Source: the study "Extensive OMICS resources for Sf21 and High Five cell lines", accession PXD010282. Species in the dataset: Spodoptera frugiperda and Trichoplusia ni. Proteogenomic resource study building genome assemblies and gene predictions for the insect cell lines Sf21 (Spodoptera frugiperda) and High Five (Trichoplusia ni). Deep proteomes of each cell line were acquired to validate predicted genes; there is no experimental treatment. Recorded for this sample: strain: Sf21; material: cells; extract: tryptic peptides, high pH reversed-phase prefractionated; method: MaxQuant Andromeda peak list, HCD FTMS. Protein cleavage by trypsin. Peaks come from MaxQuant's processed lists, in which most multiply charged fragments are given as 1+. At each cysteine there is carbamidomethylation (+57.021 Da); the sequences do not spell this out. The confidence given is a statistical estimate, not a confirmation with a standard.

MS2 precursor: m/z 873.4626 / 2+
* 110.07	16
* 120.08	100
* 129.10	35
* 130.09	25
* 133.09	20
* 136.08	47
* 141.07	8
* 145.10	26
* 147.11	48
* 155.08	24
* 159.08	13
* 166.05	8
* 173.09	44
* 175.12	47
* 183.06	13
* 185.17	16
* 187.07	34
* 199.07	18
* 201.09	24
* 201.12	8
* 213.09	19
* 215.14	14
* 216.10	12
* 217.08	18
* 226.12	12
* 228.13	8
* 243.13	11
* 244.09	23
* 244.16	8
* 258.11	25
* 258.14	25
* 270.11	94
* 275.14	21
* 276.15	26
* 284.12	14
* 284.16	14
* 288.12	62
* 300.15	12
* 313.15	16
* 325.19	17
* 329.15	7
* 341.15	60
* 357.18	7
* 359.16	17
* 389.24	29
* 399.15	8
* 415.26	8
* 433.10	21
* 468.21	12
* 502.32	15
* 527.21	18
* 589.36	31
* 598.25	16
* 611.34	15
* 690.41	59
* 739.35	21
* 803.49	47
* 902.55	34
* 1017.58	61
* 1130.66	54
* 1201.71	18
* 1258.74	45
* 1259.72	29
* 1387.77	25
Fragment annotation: y1 +K 147.11, y2 +E 276.15, y3 +L 389.24, y4 +L 502.32, y5 +S 589.36, y6 +T 690.41, y7 +I 803.49, y8 +V 902.55, y9 +D 1017.58, y10 +L 1130.66, y11 +A 1201.71, y12 +G 1258.74, y13 +E 1387.77, b2 +AD 187.07, b3 +T 288.12, b4 +A 359.16, y1-H2O 129.10, y1-NH3 130.09, y2-H2O 258.14, b3-H2O 270.11, b4-H2O 341.15, b6-H2O 527.21, b7-H2O 598.25, a2 159.08, int. TA-CO 145.10, int. TA-H2O 155.08, int. TA 173.09, int. DT-H2O 199.07, int. AE 201.09, int. SL 201.12, int. IT 215.14, int. DT 217.08, int. LE 243.13, int. AEG 258.11, int. AEGA 329.15, int. GALD 357.18, int. ITSL 415.26
Leading candidate: ADTAEGALDVITSLLEK
Confidence: secure
Close rivals: n/a
Modifications: none | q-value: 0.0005 | Neutral mass: 1744.911 Da | Order not fixed by the main ion series: A1-D2